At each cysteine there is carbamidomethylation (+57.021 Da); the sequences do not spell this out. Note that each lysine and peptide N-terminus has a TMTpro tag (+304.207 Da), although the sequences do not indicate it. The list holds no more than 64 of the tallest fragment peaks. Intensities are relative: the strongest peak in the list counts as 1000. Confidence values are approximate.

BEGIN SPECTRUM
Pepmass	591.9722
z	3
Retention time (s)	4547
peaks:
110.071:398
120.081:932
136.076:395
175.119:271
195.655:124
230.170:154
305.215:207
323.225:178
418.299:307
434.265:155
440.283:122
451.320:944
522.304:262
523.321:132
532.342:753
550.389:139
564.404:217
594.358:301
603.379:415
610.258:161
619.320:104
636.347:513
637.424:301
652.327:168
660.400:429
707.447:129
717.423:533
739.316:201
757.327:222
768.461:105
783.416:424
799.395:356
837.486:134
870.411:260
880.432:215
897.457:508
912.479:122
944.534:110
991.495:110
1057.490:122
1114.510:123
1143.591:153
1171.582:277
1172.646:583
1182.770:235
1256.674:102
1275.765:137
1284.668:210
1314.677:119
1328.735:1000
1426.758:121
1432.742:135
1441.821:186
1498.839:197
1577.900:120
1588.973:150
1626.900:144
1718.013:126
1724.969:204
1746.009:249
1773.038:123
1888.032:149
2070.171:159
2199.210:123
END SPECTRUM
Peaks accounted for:
m/z 120.081: Imm-F
m/z 175.119: y1
m/z 305.215: tag ion
m/z 418.299: b1
m/z 522.304: y4
m/z 532.342: b2
m/z 603.379: b3
m/z 619.320: y5-17
m/z 636.347: y5
m/z 660.400: b4
m/z 717.423: b5
m/z 783.416: y6
m/z 880.432: y7-17
m/z 897.457: y7
m/z 991.495: b7
m/z 1057.490: y8
m/z 1114.510: y9
Top hit: INAGGCNFNSFLR [0.99]
Mods: only the fixed ones | Formula: C71[13C]7H121N21[15N]2O22S | Precursor error: -0.3 ppm | Matched intensity: 37% | Backbone bonds with an ion: 10 of 12 | Neutral mass: 1772.895 Da | Residues whose order the peaks leave open: S10-L12

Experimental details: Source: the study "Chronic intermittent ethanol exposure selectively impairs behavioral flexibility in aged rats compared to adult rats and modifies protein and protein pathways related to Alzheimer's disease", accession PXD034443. Taxon: Rattus norvegicus. The sample: material: hippocampus; time: young adult (8 weeks old at start); tmt mix: ethanol gavage and water gavage rats; fraction: 12. Digestion was done with trypsin. Recorded on Q Exactive HF.